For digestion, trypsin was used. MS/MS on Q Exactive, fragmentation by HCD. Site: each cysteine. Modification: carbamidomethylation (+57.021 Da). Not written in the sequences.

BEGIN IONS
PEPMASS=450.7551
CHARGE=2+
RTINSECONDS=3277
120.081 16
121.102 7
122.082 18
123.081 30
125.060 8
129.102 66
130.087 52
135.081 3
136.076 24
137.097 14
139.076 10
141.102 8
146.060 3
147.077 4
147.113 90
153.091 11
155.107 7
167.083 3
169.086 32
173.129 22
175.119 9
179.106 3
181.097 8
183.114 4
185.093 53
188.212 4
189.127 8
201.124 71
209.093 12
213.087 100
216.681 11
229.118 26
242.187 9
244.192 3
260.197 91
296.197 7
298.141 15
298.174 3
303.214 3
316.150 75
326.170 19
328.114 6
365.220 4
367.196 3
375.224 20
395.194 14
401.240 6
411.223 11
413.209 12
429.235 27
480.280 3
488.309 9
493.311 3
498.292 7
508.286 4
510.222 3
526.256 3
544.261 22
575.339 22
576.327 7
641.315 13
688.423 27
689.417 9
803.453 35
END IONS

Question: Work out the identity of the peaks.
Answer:
m/z 147.113: y1
m/z 260.197: y2
m/z 375.224: y3
m/z 488.309: y4
m/z 575.339: y5
m/z 688.423: y6
m/z 803.453: y7
m/z 213.087: b2
m/z 326.170: b3
m/z 413.209: b4
m/z 641.315: b6
m/z 129.102: y1-H2O
m/z 130.087: y1-NH3
m/z 242.187: y2-H2O
m/z 395.194: b4-H2O
m/z 185.093: a2
m/z 298.174: a3
m/z 173.129: internal-LS-CO
m/z 183.114: internal-LS-H2O
m/z 201.124: internal-LS
m/z 229.118: internal-DL
m/z 298.141: internal-DLS-H2O
m/z 316.150: internal-DLS
m/z 429.235: internal-DLSL

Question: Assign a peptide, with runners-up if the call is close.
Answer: PDLSLDIK (99%)